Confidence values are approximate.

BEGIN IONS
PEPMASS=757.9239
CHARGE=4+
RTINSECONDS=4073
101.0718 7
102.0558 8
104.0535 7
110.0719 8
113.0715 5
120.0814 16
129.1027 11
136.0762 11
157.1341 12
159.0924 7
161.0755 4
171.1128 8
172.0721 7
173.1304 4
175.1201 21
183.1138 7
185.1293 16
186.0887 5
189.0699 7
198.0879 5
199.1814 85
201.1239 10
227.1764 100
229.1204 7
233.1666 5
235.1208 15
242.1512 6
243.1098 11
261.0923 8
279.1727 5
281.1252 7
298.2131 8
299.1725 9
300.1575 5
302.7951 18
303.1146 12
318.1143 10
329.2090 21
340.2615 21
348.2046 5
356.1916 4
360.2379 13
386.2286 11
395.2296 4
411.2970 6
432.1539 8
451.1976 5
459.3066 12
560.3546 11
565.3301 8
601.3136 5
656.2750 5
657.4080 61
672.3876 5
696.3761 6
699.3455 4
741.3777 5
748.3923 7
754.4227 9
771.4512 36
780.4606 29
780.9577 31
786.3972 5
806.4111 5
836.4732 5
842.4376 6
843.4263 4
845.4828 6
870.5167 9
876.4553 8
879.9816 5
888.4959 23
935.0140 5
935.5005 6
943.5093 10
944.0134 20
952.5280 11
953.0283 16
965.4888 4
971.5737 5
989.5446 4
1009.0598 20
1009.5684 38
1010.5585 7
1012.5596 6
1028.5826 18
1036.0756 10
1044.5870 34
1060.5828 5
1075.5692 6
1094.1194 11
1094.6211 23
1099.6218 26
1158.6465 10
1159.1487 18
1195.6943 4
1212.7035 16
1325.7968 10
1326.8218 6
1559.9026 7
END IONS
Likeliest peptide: LLLANGMEVALQSEPHLLAGTVNPTVGKR - 99%
PTMs: none
Elemental formula: C133H226N38O40S
Monoisotopic mass: 3027.6539 Da
Explained intensity: 85%
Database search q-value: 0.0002
From protein: Teneurin transmembrane protein 4 (Tenm4, A0ABK0LJN5)
Measured neutral mass: 3027.666 Da
Ions assigned:
101.0718,immonium Q
102.0558,immonium E
104.0535,immonium M
110.0719,immonium H
157.1341,int(LA-CO)
161.0755,int(GM-CO)
171.1128,int(VA)
172.0721,int(NG)
173.1304,int(TV-CO)
175.1201,y1
183.1138,int(TV-H2O)
185.1293,int(LA)
186.0887,int(AN)
189.0699,int(GM)
199.1814,a2
201.1239,int(TV)
227.1764,b2
229.1204,int(EV)
235.1208,int(PH)
242.1512,int(LQ)
243.1098,int(ANG)
261.0923,int(ME)
298.2131,int(LLA)
299.1725,int(LAN)
300.1575,int(EVA)
303.1146,int(NGM)
318.1143,int(GME)
329.2090,y6^2+
340.2615,b3
348.2046,int(PHL)
356.1916,int(LANG)
360.2379,y3
386.2286,y7^2+
411.2970,b4
432.1539,int(NGME)
451.1976,int(SEPH)
459.3066,y4
560.3546,y5
565.3301,b6-NH3
657.4080,y6
696.3761,b7-NH3
754.4227,y7-NH3
771.4512,y7
780.4606,y15^2+
780.9577,y15^2+ isotope
836.4732,y16-NH3^2+
842.4376,b8
870.5167,y8
879.9816,y17-NH3^2+
888.4959,y17^2+
943.5093,y18-H2O^2+
944.0134,y18-NH3^2+
952.5280,y18^2+
953.0283,y18^2+ isotope
971.5737,y9
1009.0598,y19^2+
1009.5684,y19^2+ isotope
1012.5596,b10
1028.5826,y10
1036.0756,y20-NH3^2+
1044.5870,y20^2+
1094.1194,y21^2+
1094.6211,y21^2+ isotope
1099.6218,y11
1158.6465,y22^2+
1159.1487,y22^2+ isotope
1195.6943,y12-NH3
1212.7035,y12
1325.7968,y13
1559.9026,y15

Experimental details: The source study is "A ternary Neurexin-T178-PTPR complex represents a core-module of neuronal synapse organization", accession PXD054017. Species in the dataset: Mus musculus and Rattus norvegicus. The protein sample was treated with trypsin for digestion. How were the ions fragmented? By HCD.